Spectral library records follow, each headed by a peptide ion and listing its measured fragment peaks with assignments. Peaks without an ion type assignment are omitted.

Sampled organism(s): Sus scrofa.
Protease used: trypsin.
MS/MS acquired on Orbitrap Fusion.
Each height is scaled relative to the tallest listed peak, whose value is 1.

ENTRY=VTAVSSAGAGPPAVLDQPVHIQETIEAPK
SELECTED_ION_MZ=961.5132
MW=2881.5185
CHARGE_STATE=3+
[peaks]
183.1127; 0.147 (b2-H2O) | 244.1660; 0.203 (y2) | 254.1501; 0.505 (b3-H2O) | 272.1613; 0.107 (b3) | 315.2034; 0.144 (y3) |
323.1723; 0.073 (int(AGPP)) | 343.2341; 0.200 (a4) | 359.1942; 0.085 (int(TAVS)) | 365.2178; 0.065 (int(PPAV)) | 371.2295; 0.177 (b4) |
444.2457; 0.107 (y4) | 458.2644; 0.067 (b5) | 527.2783; 0.080 (b6-H2O) | 593.3295; 0.073 (int(PPAVLD)) | 744.3945; 0.089 (b9) |
745.4135; 0.061 (y13++) | 801.4187; 0.064 (b10) | 915.4650; 0.093 (y8) | 993.0352; 0.084 (y18++) | 993.5351; 0.145 (y18++ isotope) |
1041.5670; 1.000 (y19++) | 1070.0771; 0.872 (y20++) | 1105.5979; 0.170 (y21++) | 1106.0945; 0.281 (y21++ isotope) | 1134.1089; 0.737 (y22++) |
1165.6106; 0.101 (b14) | 1169.6227; 0.316 (y23++) | 1213.1438; 0.279 (y24++) | 1213.6395; 0.494 (y24++ isotope) | 1256.6523; 0.448 (y25++) |
1361.7358; 0.208 (y12) | 1362.7443; 0.240 (y12 isotope) | 1472.7590; 0.073 (y13-NH3) | 1489.7992; 0.152 (y13) | 1604.8312; 0.165 (y14) |
1717.9028; 0.146 (b19)
Assignment confidence: high, 99%

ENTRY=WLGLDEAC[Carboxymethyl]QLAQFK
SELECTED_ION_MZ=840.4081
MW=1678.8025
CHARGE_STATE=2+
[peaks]
159.0914; 0.127 (imm W) | 272.1761; 0.553 (a2) | 294.1794; 0.139 (y2) | 357.1934; 0.278 (b3) | 405.2167; 0.139 (y3-NH3) |
493.2800; 0.190 (y4) | 895.4340; 0.322 (y7) | 966.4805; 0.396 (y8) | 1095.5262; 0.209 (y9) | 1210.5466; 0.652 (y10) |
1380.6445; 1.000 (y12)
Assignment confidence: high, 99%

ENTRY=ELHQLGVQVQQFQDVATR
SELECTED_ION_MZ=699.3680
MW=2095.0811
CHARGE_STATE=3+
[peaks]
158.0922; 0.233 (y1-NH3) | 175.1186; 0.137 (y1) | 561.3001; 0.197 (y5) | 678.3527; 0.238 (b6) | 689.3560; 0.394 (y6) |
777.4260; 0.316 (b7) | 836.4277; 0.566 (y7) | 902.4460; 1.000 (b16-NH3++) | 905.4814; 0.474 (b8) | 964.4875; 0.415 (y8) |
1004.5521; 0.216 (b9) | 1075.5178; 0.134 (y9-NH3) | 1092.5438; 0.280 (y9) | 1191.6023; 0.123 (y10)
Assignment confidence: high, 99%